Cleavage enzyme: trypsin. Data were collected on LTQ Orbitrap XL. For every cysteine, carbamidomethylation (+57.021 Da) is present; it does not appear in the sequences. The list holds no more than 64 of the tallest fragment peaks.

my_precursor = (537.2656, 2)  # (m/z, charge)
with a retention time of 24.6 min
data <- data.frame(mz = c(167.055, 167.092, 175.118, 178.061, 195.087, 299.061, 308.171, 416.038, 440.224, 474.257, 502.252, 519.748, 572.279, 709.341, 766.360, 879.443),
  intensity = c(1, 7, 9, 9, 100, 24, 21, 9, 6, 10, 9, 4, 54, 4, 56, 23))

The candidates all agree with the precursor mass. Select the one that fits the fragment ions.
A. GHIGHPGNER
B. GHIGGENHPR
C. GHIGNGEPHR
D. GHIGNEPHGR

Select A (GHIGHPGNER).

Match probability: 99%
Ions assigned:
175.118,y1
572.279,y5
709.341,y6
766.360,y7
879.443,y8
440.224,y8^2
195.087,b2
308.171,b3
502.252,b5
167.092,a2
474.257,a5